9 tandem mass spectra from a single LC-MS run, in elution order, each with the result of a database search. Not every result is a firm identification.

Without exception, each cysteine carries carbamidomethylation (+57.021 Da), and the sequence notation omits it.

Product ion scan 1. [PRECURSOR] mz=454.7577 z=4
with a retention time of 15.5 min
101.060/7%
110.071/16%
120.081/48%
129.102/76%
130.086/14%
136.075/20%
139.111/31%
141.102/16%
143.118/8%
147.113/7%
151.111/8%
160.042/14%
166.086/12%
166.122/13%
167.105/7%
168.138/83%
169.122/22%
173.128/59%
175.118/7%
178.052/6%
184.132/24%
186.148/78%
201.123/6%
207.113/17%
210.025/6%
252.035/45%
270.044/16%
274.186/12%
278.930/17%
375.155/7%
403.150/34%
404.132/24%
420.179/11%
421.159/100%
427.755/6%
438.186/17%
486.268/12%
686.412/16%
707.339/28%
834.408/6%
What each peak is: none made
Sequences that fit: unknown
Observed mass: 1815.002 Da

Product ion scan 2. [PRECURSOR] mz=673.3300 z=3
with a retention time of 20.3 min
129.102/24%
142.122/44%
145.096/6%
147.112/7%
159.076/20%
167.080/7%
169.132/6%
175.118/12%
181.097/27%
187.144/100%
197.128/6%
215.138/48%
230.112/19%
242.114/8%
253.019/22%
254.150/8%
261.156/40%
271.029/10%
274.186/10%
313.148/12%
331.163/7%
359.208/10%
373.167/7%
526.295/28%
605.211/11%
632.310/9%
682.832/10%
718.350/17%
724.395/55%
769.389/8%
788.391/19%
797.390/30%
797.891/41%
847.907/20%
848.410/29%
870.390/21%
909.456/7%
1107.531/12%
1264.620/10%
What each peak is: none made
Sequences that fit: none found
Observed mass: 2016.968 Da

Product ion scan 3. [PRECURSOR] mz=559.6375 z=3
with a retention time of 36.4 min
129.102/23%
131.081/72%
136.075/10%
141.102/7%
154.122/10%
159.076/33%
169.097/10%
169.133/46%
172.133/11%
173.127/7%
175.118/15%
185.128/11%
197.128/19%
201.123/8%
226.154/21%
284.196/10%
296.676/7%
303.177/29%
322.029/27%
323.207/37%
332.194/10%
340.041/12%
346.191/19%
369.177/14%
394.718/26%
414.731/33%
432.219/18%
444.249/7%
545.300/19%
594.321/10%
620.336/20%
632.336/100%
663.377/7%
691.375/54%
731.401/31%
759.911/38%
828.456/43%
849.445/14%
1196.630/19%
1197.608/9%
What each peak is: 620.34 -> y5, 226.15 -> b2, 594.32 -> b6, 691.38 -> b7, 346.19 -> b7 2+, 394.72 -> b8 2+, 129.10 -> y1-H2O, 663.38 -> a7
Sequences that fit:
  KPSPSPPPPTATESRK (confidence 70%)
Observed mass: 1675.891 Da

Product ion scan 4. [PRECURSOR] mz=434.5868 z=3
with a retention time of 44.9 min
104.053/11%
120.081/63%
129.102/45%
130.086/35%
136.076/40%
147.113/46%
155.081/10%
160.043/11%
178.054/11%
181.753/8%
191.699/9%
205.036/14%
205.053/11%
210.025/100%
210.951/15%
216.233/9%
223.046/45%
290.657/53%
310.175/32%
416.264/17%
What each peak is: none made
Sequences that fit: unassigned
Observed mass: 1300.739 Da

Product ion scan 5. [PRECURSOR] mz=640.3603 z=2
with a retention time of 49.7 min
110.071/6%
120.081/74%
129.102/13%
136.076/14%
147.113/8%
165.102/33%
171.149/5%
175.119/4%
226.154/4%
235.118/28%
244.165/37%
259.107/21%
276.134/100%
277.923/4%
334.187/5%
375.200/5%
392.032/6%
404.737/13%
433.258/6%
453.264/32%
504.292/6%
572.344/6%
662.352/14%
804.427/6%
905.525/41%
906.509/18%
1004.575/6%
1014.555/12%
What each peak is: 147.11 -> y1, 244.17 -> y2, 572.34 -> y6, 404.74 -> y8 2+, 905.53 -> y9, 453.26 -> y9 2+, 1004.58 -> y10, 276.13 -> b2, 375.20 -> b3, 129.10 -> y1-H2O, 226.15 -> y2-H2O, 259.11 -> b2-NH3, 235.12 -> internal PH, 334.19 -> internal VPH, 433.26 -> internal VPHV, 504.29 -> internal PHVVA, 110.07 -> immonium H, 120.08 -> immonium F
Sequences that fit:
  FQVPHVVASAPK (confidence 90%)
Modified residues: none | Calculated monoisotopic mass: 1278.7085 Da | Observed mass: 1278.706 Da

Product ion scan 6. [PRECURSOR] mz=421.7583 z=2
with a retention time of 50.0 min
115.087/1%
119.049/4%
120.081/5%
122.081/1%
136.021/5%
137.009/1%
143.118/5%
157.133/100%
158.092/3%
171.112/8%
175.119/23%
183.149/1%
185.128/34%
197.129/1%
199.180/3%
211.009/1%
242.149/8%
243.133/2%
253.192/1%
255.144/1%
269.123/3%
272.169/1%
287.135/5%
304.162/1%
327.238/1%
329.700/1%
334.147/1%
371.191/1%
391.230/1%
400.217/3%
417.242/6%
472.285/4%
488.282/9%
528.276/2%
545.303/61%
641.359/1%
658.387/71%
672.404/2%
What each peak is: 175.12 -> y1, 304.16 -> y2, 417.24 -> y3, 488.28 -> y4, 545.30 -> y5, 658.39 -> y6, 329.70 -> y6 2+, 185.13 -> b2, 158.09 -> y1-NH3, 287.14 -> y2-NH3, 400.22 -> y3-NH3, 528.28 -> y5-NH3, 641.36 -> y6-NH3, 157.13 -> a2, 143.12 -> internal LG-CO, 171.11 -> internal LG, 242.15 -> internal LGA, 243.13 -> internal LE, 371.19 -> internal GALE
Sequences that fit:
  AILGALER (confidence 98%)
Modified residues: none | Calculated monoisotopic mass: 841.5022 Da | Observed mass: 841.502 Da

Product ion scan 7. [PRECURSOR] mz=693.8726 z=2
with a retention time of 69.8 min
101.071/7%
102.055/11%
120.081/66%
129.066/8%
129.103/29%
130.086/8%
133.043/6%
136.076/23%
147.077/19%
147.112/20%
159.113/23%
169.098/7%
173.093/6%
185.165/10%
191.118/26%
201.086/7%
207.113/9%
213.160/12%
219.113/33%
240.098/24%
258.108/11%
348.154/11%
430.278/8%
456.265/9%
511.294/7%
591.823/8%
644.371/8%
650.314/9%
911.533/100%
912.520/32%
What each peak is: 430.28 -> y4, 644.37 -> y6, 911.53 -> y9, 456.27 -> y9 2+, 219.11 -> b2, 348.15 -> b3, 511.29 -> y10-H2O 2+, 191.12 -> a2, 173.09 -> internal AE-CO, 185.17 -> internal IV-CO, 201.09 -> internal AE, 213.16 -> internal IV, 240.10 -> internal EQ-H2O, 258.11 -> internal EQ, 101.07 -> immonium Q, 102.06 -> immonium E, 120.08 -> immonium F
Sequences that fit:
  FAEQPGIVDVVGR (confidence 85%)
Modified residues: none | Calculated monoisotopic mass: 1385.7303 Da | Observed mass: 1385.731 Da

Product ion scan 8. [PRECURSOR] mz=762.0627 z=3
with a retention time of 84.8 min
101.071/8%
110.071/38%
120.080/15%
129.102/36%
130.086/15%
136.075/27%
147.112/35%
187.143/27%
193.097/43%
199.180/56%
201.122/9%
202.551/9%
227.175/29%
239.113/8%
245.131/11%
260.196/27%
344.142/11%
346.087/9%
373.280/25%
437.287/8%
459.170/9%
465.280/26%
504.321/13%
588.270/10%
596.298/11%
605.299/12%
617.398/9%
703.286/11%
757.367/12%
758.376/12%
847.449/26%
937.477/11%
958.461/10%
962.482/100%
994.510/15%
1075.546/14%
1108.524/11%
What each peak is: none made
Sequences that fit: no confident match
Observed mass: 2283.166 Da

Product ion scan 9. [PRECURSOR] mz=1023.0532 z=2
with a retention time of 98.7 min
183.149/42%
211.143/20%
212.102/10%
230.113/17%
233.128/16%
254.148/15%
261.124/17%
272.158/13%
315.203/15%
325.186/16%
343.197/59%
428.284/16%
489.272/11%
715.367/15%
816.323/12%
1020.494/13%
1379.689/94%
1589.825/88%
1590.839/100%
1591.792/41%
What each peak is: 489.27 -> y4, 715.37 -> y6, 1020.49 -> y9, 1379.69 -> y12, 1589.83 -> y14, 272.16 -> b3, 343.20 -> b4, 254.15 -> b3-H2O, 325.19 -> b4-H2O, 183.15 -> internal LP-CO, 211.14 -> internal LP, 212.10 -> internal GTA-H2O, 230.11 -> internal GTA, 1590.84 -> y14 13C
Sequences that fit:
  LGTALPIPYVGTFPETNVR (confidence 90%)
Modified residues: none | Calculated monoisotopic mass: 2044.0993 Da | Observed mass: 2044.092 Da

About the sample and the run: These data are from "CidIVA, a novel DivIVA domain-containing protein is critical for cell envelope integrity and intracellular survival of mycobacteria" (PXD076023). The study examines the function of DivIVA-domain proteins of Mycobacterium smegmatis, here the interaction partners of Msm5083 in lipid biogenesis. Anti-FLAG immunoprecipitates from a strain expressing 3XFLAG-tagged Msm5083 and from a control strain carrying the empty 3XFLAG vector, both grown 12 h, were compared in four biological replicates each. The sample: organism: Mycobacterium smegmatis; material: cell lysate immunoprecipitate; treatment: anti-FLAG pull-down; time: 12 h growth. The peptides come from proteins digested with trypsin. The mass spectrometer used was orbitrap, with HCD as the fragmentation method.